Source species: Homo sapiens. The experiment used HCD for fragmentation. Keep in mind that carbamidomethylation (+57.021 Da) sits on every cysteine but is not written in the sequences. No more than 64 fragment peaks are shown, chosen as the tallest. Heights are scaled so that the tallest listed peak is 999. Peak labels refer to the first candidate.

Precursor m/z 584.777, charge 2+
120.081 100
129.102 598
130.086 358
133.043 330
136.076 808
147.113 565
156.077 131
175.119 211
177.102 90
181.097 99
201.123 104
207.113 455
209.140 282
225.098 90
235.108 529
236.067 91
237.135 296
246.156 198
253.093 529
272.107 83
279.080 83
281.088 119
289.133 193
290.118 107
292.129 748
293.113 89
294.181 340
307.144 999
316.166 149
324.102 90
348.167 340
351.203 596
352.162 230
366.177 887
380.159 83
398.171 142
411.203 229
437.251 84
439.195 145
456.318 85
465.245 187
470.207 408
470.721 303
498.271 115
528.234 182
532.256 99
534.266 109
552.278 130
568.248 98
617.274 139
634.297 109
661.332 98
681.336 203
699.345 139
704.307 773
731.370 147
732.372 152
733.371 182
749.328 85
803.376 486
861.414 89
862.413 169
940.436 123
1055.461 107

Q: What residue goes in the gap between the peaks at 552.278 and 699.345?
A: A difference of 147.067 is observed; it matches phenylalanine (F), residue mass 147.068.

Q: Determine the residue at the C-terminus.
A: Lysine (K).

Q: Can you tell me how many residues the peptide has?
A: 9 amino acid residues.

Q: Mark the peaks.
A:
147.113: y1
307.144: y2
470.207: y3
617.274: y4
704.307: y5
803.376: y6
940.436: y7
470.721: y7++
1055.461: y8
528.234: y8++
366.177: b3
465.245: b4
552.278: b5
699.345: b6
862.413: b7
129.102: y1-H2O
130.086: y1-NH3
289.133: y2-H2O
290.118: y2-NH3
348.167: b3-H2O
534.266: b5-H2O
681.336: b6-H2O
201.123: a2
437.251: a4
207.113: int(SF-CO)
209.140: int(HV-CO)
225.098: int(DH-CO)
235.108: int(SF)
237.135: int(HV)
253.093: int(DH)
324.102: int(YC)
352.162: int(DHV)
380.159: int(SFY-H2O)
398.171: int(SFY)
439.195: int(DHVS)
120.081: F immonium
133.043: C(cam) immonium
136.076: Y immonium

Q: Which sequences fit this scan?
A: IDHVSFYCK
Estimated confidence: 99%
Could also be: n/a

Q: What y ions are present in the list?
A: y1, y2, y3, y4, y5, y6, y7 and y8.

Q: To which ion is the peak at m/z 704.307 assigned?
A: That's y5 at m/z 704.307, in other words the last 5 residues (SFYCK), charge 1+.